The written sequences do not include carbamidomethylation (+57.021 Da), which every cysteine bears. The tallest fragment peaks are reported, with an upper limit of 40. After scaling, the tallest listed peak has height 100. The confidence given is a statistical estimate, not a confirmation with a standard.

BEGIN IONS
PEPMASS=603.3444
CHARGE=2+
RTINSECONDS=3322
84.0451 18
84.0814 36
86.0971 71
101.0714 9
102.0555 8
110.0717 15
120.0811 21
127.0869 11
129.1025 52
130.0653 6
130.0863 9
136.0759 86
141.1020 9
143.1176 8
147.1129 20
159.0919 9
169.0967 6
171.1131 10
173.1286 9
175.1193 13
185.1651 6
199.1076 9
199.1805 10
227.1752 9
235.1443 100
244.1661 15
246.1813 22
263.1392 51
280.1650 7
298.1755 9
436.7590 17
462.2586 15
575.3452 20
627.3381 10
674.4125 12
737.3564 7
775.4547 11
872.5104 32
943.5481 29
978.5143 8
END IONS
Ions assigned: 147.1129: y1 +K, 246.1813: y2 +V, 462.2586: y4 +TD, 575.3452: y5 +L, 674.4125: y6 +V, 775.4547: y7 +T, 872.5104: y8 +P, 436.7590: y8(2+), 943.5481: y9 +A, 263.1392: b2 +YV, 129.1025: y1-H2O, 130.0863: y1-NH3, 235.1443: a2, 141.1020: int(AP-CO), 143.1176: int(VA-CO), 169.0967: int(AP), 171.1131: int(VA), 199.1076: int(PT), 280.1650: int(PTV-H2O), 298.1755: int(PTV), 627.3381: int(PTVLTD), 84.0814: imm(K-NH3), 86.0971: imm(L/I), 136.0759: imm(Y)
Interpretation: YVAPTVLTDVK
Est. probability: 99%
Modifications: none; Molecular formula: C56H92N12O17; Calculated mass: 1204.6703 Da; Precursor error: +3.2 ppm; Matched intensity: 79%; Protein match: Aldehyde dehydrogenase (DPMN_011978, A0A9D4S0V5); Residues: 316-326; Order not shown by the fragments: Y1-V2, T8-D9

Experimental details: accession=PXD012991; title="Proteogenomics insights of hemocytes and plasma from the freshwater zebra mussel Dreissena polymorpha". Origin (species): Dreissena polymorpha. Digestion of the proteins employed trypsin. Spectra were acquired on Q Exactive.